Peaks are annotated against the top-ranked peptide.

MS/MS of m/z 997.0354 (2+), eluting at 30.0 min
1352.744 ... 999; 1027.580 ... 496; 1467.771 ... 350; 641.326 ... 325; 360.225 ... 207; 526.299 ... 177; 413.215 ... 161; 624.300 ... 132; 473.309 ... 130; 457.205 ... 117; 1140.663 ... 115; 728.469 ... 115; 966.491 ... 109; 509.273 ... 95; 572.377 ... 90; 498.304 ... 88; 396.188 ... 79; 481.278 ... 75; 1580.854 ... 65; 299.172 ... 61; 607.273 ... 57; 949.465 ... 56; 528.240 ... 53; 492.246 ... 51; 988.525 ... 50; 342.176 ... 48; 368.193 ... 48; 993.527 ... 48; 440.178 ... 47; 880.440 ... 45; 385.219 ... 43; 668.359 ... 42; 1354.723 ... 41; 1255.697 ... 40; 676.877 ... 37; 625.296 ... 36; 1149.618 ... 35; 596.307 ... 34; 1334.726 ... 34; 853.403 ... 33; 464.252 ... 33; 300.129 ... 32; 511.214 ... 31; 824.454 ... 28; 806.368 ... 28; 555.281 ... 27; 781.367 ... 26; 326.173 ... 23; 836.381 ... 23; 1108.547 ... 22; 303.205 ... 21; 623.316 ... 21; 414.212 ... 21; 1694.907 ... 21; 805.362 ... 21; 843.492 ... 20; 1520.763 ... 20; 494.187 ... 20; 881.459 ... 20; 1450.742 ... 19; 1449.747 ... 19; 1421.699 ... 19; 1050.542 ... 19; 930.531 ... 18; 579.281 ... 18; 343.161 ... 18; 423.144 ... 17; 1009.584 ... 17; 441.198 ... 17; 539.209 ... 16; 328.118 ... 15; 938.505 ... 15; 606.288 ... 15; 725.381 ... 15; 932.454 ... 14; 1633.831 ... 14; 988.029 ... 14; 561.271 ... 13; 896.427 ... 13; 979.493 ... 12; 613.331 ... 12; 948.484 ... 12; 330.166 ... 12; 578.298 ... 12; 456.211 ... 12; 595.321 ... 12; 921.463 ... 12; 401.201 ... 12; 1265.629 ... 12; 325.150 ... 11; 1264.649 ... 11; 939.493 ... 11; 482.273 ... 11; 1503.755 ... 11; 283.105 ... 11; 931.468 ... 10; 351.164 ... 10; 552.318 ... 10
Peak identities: 303.205 -> y3 +VGK, 360.225 -> y4 +G, 473.309 -> y5 +I, 572.377 -> y6 +V, 728.469 -> y8 +GV, 843.492 -> y9 +D, 930.531 -> y10 +S, 1027.580 -> y11 +P, 1140.663 -> y12 +L, 1255.697 -> y13 +D, 1352.744 -> y14 +P, 676.877 -> y14^2, 1467.771 -> y15 +D, 1580.854 -> y16 +L, 1694.907 -> y17 +N, 299.172 -> b3 +LAN, 413.215 -> b4 +N, 526.299 -> b5 +L, 641.326 -> b6 +D, 853.403 -> b8 +PD, 966.491 -> b9 +L, 1421.699 -> b14, 1520.763 -> b15 +V, 1334.726 -> y14-H2O, 668.359 -> y14-NH3^2, 1450.742 -> y15-NH3, 725.381 -> y15-H2O^2, 396.188 -> b4-NH3, 509.273 -> b5-NH3, 623.316 -> b6-H2O, 624.300 -> b6-NH3, 836.381 -> b8-NH3, 948.484 -> b9-H2O, 949.465 -> b9-NH3, 385.219 -> a4, 498.304 -> a5, 613.331 -> a6, 988.029 -> precursor-H2O^2, 988.525 -> precursor-NH3^2, 300.129 -> int(ANN), 326.173 -> int(LDP), 342.176 -> int(NNL), 343.161 -> int(NLD), 441.198 -> int(LDPD), 456.211 -> int(PSDGV), 457.205 -> int(NNLD), 555.281 -> int(PSDGVV)
Plausible peptides:
1. LANNLDPDLPSDGVVIGVGK - very strong
Calculated monoisotopic mass: 1992.0528 Da; Matched intensity: 79%; Protein's organism: Myxococcus xanthus; Precursor neutral mass: 1992.056 Da; Order not fixed by the main ion series: L1-N3, G13-V14, V18-K20

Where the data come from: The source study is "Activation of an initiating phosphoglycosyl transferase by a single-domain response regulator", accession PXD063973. The biological source of the sample is Myxococcus xanthus DK 1622. Recorded for this sample: strain: DK1622 background; material: cells. Digestion of the proteins employed trypsin. These are HCD spectra acquired on Orbitrap Exploris 480.